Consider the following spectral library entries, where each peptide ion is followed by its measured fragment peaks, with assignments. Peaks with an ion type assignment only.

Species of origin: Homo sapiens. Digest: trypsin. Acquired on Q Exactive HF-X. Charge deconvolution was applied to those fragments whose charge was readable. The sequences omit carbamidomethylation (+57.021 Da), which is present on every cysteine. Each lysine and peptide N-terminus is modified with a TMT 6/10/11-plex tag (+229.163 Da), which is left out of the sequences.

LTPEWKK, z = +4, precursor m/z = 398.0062
[159.092,32] imm(W)
[199.108,6] int TP
[227.103,6] int PE
[230.171,82] cleaved tag
[315.260,28] a1
[343.255,67] b1
[376.277,42] y1
[416.308,13] a2
[426.292,22] b2-H2O
[444.303,100] b2
[460.311,34] y3²⁺
[642.405,6] a4
[670.399,10] b4
[733.535,57] y2
Chance of being right: 99%

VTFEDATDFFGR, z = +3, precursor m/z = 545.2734
[102.055,28] imm(E)
[120.081,100] imm(F)
[158.093,13] y1-NH3
[175.119,26] y1
[217.082,8] int TD
[230.171,61] cleaved tag
[232.141,11] y2
[301.244,15] a1
[329.239,33] b1
[362.183,9] y3-NH3
[379.209,22] y3
[412.277,9] b2-H2O
[430.287,57] b2
[526.278,54] y4
[549.361,11] a3
[559.347,7] b3-H2O
[577.357,43] b3
[641.306,28] y5
[706.398,17] b4
[742.354,19] y6
[821.426,21] b5
Chance of being right: 99%